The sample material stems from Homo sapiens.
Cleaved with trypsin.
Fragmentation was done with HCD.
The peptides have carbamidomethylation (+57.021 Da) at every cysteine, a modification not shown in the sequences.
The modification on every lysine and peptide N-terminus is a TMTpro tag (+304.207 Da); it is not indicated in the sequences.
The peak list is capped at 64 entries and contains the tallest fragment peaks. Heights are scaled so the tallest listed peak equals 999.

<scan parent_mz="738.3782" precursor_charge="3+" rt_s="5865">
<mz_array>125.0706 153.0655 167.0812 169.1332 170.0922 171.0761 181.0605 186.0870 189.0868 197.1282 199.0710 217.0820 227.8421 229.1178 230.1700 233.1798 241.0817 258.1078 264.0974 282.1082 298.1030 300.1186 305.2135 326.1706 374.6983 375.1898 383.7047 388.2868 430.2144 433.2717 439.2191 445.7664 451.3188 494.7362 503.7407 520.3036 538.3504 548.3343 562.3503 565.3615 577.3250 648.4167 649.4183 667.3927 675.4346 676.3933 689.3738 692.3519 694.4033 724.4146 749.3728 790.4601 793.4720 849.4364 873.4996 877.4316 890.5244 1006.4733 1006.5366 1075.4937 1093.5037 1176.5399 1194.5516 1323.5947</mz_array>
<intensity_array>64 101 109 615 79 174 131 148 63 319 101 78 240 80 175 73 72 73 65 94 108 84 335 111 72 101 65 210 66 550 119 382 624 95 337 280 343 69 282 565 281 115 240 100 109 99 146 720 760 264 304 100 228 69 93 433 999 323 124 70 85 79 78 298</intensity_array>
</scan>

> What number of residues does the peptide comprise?
15 residues in total.

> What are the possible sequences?
QSGDGQESTEPVENK
P(correct): 0.99
Alternative assignments: none

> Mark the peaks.
169.13 [int PV-CO] | 171.08 [int ST-H2O] | 186.09 [int GQ] | 189.09 [int ST] | 197.13 [int PV] | 199.07 [int ES-H2O] | 217.08 [int ES] | 229.12 [int VE] | 258.11 [int QE] | 305.21 [tag ion] | 326.17 [int EPV] | 433.27 [b1] | 445.77 [y5 2+] | 451.32 [y1] | 520.30 [b2] | 548.33 [y2-NH3] | 565.36 [y2] | 577.33 [b3] | 676.39 [y3-H2O] | 692.35 [b4] | 694.40 [y3] | 749.37 [b5] | 793.47 [y4] | 849.44 [a6] | 873.50 [y5-NH3] | 877.43 [b6] | 890.52 [y5] | 1006.47 [b7] | 1075.49 [b8-H2O] | 1093.50 [b8] | 1176.54 [b9-H2O] | 1194.55 [b9] | 1323.59 [b10]

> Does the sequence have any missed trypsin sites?
None present.